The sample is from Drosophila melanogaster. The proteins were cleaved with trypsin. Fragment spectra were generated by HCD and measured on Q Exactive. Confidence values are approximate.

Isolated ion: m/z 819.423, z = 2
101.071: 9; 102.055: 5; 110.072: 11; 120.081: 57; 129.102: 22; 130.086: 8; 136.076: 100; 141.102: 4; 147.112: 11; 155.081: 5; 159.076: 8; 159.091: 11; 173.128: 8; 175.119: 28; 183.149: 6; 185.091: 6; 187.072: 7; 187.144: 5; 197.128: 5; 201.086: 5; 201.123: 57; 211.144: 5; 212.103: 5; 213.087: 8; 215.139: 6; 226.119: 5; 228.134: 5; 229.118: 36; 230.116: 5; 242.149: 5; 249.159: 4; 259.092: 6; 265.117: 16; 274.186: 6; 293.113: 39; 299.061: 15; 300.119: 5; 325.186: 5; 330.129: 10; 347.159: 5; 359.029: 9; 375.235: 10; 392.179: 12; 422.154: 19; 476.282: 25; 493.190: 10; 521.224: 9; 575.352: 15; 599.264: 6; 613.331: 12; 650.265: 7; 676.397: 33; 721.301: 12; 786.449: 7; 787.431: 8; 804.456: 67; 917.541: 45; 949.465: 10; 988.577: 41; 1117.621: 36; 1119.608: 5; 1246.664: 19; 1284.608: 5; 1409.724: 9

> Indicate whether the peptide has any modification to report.
The answer is no.

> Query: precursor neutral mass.
The expression (m/z − 1.00728) × 2 evaluates to 1636.831 Da.

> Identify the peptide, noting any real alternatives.
DIYEEAIQTVTTVR
Assignment confidence: 0.99
Runners-up: none

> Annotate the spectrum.
101.071 imm. Q, 102.055 imm. E, 136.076 imm. Y, 175.119 y1, 201.086 int EA, 201.123 a2, 229.118 b2, 242.149 int IQ, 259.092 int EE, 265.117 int YE-28, 274.186 y2, 293.113 int YE, 330.129 int EEA, 375.235 y3, 392.179 b3, 422.154 int YEE, 476.282 y4, 493.190 int YEEA, 521.224 b4, 575.352 y5, 650.265 b5, 676.397 y6, 721.301 b6, 786.449 y7-18, 787.431 y7-17, 804.456 y7, 917.541 y8, 988.577 y9, 1117.621 y10, 1246.664 y11, 1409.724 y12

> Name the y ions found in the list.
y1, y2, y3, y4, y5, y6, y7, y8, y9, y10, y11 and y12.

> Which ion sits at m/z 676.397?
The peak at m/z 676.397 is assigned to y6, which represents the last 6 residues (TVTTVR), charge 1+.